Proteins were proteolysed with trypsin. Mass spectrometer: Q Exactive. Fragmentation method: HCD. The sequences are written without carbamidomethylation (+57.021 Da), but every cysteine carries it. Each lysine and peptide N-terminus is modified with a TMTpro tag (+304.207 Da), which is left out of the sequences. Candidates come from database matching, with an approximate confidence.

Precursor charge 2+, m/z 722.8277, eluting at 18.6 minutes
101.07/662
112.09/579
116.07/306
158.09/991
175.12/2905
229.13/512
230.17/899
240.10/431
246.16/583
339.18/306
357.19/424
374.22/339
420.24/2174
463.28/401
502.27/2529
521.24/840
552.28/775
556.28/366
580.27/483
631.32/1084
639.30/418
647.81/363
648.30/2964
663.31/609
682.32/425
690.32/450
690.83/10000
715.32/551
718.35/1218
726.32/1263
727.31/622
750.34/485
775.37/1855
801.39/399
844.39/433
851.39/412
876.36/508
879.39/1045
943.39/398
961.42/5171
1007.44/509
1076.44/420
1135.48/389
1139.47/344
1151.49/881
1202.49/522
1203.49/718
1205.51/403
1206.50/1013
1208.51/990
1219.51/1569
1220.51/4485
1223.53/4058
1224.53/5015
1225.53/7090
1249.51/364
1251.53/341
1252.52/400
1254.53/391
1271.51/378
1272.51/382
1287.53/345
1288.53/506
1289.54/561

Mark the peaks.
101.07 immonium Q, 112.09 immonium R-NH3, 158.09 y1-NH3+, 175.12 y1+, 229.13 y2-NH3+, 246.16 y2+, 357.19 y3-NH3+, 374.22 y3+, 420.24 b1+, 502.27 y4+, 552.28 a2+, 580.27 b2+, 631.32 y5+, 663.31 b3-CH4SO+, 690.83 parent-CH4SO++, 718.35 y6+, 727.31 b3+, 750.34 b4-CH4SO+, 801.39 y7-CH4SO+, 879.39 b5-CH4SO+, 943.39 b5+, 961.42 y8-CH4SO+, 1007.44 b6-CH4SO+, 1252.52 b8-H2O+

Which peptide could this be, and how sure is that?
DCM[+15.9949]SEQQAR, probability 99%

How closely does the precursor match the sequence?
Taking 722.8276 as the calculated m/z, the error equals +0.1 ppm.

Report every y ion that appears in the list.
y1, y2, y3, y4, y5 and y6.

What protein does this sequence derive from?
Cytochrome c oxidase assembly factor 4 homolog, mitochondrial (COA4, Q9NYJ1), residues 63 to 71.